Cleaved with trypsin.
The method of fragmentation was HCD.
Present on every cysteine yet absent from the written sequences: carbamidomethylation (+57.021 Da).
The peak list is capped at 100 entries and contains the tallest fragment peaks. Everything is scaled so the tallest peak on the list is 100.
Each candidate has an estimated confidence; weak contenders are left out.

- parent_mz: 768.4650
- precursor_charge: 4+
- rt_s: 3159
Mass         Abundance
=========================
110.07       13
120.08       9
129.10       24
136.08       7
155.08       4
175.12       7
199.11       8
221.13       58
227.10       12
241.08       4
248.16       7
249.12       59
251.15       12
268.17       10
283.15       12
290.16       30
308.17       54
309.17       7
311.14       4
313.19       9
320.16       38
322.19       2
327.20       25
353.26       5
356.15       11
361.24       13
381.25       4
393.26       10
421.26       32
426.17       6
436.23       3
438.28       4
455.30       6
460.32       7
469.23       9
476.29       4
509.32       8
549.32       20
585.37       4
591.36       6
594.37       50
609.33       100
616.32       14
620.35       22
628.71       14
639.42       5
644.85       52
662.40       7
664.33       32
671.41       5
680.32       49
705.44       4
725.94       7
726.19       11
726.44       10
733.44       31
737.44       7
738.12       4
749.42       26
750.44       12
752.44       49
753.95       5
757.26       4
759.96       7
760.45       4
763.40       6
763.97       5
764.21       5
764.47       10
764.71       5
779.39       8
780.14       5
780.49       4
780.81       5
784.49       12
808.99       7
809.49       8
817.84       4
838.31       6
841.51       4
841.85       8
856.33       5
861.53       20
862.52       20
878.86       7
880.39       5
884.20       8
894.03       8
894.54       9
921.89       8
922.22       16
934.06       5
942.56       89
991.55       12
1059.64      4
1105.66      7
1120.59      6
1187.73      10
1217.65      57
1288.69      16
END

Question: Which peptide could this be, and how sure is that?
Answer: GLHLQALKPTKPGLLPSLFKGLRETLSR
Probability: 0.99
Also possible: none in contention

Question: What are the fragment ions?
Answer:
imm. H: 110.07
imm. F: 120.08
y1: 175.12
int PGL: 268.17
b3-H2O: 290.16
b3: 308.17
int LQA: 313.19
int KPT: 327.20
int PGLL: 381.25
a4: 393.26
b4: 421.26
int KPTK: 455.30
y4: 476.29
b5: 549.32
b11-H2O++: 585.37
b11++: 594.37
b6: 620.35
y17+++: 628.71
b13-H2O++: 662.40
b13++: 671.41
a7: 705.44
y26++++: 725.94
y26++++ 13C: 726.19
y26++++ 13C2: 726.44
b7: 733.44
y20+++: 737.44
y13++: 752.44
prec-NH3++++: 764.21
y21+++: 780.14
b15++: 784.49
y22+++: 817.84
y23+++: 841.51
y23+++ 13C: 841.85
b8: 861.53
y24+++: 884.20
y16++: 894.03
y16++ 13C: 894.54
y25+++: 921.89
y25+++ 13C: 922.22
y17++: 942.56
b10: 1059.64
y20++: 1105.66
b11: 1187.73